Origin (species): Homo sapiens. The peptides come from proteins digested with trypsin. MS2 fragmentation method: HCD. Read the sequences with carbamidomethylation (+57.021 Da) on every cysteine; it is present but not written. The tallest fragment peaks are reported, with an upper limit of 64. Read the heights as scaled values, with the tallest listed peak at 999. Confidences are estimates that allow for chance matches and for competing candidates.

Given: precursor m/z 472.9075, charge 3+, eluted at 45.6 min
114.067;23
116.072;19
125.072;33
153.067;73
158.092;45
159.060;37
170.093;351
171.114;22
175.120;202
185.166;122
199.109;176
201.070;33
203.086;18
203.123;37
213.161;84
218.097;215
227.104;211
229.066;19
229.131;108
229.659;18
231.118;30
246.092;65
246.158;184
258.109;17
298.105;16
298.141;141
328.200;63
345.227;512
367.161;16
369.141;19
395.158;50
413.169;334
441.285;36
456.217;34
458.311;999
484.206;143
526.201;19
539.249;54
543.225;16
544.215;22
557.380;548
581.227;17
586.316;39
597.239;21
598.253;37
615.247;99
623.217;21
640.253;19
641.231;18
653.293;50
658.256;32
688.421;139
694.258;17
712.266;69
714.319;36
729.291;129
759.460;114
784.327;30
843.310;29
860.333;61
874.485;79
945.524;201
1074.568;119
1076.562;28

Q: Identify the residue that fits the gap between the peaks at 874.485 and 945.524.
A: Delta = 71.039; match: alanine (A) (residue mass 71.037).

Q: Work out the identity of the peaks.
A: 175.12 y(1)+, 246.16 y(2)+, 345.23 y(3)+, 458.31 y(4)+, 229.66 y(4)++, 557.38 y(5)+, 688.42 y(6)+, 759.46 y(7)+, 874.49 y(8)+, 945.52 y(9)+, 1074.57 y(10)+, 586.32 y(11)++, 246.09 b(2)+, 543.23 b(5)+, 658.26 b(6)+, 729.29 b(7)+, 860.33 b(8)+, 158.09 y(1)-NH3+, 229.13 y(2)-NH3+, 328.20 y(3)-NH3+, 441.29 y(4)-NH3+, 229.07 b(2)-NH3+, 526.20 b(5)-NH3+, 641.23 b(6)-NH3+, 712.27 b(7)-NH3+, 843.31 b(8)-NH3+, 218.10 a(2)+, 171.11 internal-VA, 185.17 internal-VL-CO, 199.11 internal-PQ(+0.98)-CO, 203.09 internal-AM, 203.12 internal-MV-CO, 213.16 internal-VL, 227.10 internal-PQ(+0.98), 231.12 internal-MV, 258.11 internal-ADA, 298.14 internal-PQ(+0.98)A, 413.17 internal-PQ(+0.98)AD, 484.21 internal-PQ(+0.98)ADA, 615.25 internal-PQ(+0.98)ADAM

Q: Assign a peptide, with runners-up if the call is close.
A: {"NMPQ(+0.98)ADAMVLVAR": "99%"}

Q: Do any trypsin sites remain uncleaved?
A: No.

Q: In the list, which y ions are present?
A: y1, y2, y3, y4, y5, y6, y7, y8, y9, y10 and y11.

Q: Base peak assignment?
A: mz=458.311; ion=y(4)+; description=the last 4 residues (LVAR), charge 1+